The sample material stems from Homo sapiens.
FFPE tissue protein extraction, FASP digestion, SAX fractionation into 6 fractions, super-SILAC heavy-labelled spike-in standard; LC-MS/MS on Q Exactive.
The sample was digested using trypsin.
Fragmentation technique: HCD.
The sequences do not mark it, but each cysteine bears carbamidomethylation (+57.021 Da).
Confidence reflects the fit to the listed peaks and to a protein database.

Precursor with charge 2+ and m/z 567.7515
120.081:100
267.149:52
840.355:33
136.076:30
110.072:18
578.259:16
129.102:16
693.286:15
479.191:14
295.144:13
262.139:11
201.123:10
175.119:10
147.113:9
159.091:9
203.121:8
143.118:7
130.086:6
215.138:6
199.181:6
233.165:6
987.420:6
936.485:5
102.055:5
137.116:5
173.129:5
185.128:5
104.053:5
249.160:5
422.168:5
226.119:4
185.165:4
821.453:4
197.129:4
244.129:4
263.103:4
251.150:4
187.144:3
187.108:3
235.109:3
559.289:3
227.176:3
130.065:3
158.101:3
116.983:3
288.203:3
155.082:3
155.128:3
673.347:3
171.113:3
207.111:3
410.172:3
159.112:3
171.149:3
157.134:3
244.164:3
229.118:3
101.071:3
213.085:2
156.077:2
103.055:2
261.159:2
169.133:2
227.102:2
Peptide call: FFFDVGCN[+0.9840]K (0.99)
Mods: deamidation on N8 | Share of listed intensity explained: 57% | Protein match: Transcriptional regulator protein Pur-beta (PURB, Q96QR8) | Precursor neutral mass: 1133.488 Da | Residues whose order the peaks leave open: none
Ions assigned:
120.08,imm. F
129.10,y1-H2O
130.09,y1-NH3
147.11,y1
235.11,internal FD-CO
244.13,y2-H2O
262.14,y2
263.10,internal FD
267.15,a2
295.14,b2
410.17,internal FFD
422.17,y3
479.19,y4
578.26,y5
693.29,y6
840.36,y7
987.42,y8